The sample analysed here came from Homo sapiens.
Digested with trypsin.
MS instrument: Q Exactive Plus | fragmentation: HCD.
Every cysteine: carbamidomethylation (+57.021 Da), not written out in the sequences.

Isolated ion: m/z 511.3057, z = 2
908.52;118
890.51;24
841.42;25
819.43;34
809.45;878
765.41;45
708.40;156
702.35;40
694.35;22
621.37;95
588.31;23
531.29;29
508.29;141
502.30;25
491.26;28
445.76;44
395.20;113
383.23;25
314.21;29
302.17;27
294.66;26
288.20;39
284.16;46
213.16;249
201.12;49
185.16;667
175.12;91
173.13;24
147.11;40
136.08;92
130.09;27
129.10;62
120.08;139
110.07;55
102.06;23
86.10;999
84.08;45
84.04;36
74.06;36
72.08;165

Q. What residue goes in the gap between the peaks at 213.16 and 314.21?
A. Gap of 101.05 observed, consistent with residue mass 101.05 for threonine (T).

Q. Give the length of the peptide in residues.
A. Length: 9 residues.

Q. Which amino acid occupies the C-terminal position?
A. Arginine, R.

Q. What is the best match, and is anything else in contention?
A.
1. IVTSLLGYR 0.99

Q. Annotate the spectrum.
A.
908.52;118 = y8
890.51;24 = y8-H2O
841.42;25 = none
819.43;34 = none
809.45;878 = y7
765.41;45 = none
708.40;156 = y6
702.35;40 = none
694.35;22 = none
621.37;95 = y5
588.31;23 = none
531.29;29 = none
508.29;141 = y4
502.30;25 = p-H2O^2
491.26;28 = y4-NH3
445.76;44 = y8-H2O^2
395.20;113 = y3
383.23;25 = b4-H2O
314.21;29 = b3
302.17;27 = int(TSL)
294.66;26 = none
288.20;39 = none
284.16;46 = int(TSL-H2O)
213.16;249 = b2
201.12;49 = int(VT)
185.16;667 = a2
175.12;91 = y1
173.13;24 = int(VT-CO)
147.11;40 = none
136.08;92 = immonium Y
130.09;27 = none
129.10;62 = none
120.08;139 = none
110.07;55 = none
102.06;23 = none
86.10;999 = immonium L/I
84.08;45 = none
84.04;36 = none
74.06;36 = immonium T
72.08;165 = immonium V

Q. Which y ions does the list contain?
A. y1, y3, y4, y5, y6, y7 and y8.

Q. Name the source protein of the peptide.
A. CD109 antigen (CD109, Q6YHK3), residues 1052 to 1060.

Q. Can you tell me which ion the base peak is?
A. Assignment for m/z 86.10: immonium L/I, i.e. the immonium ion of leucine or isoleucine.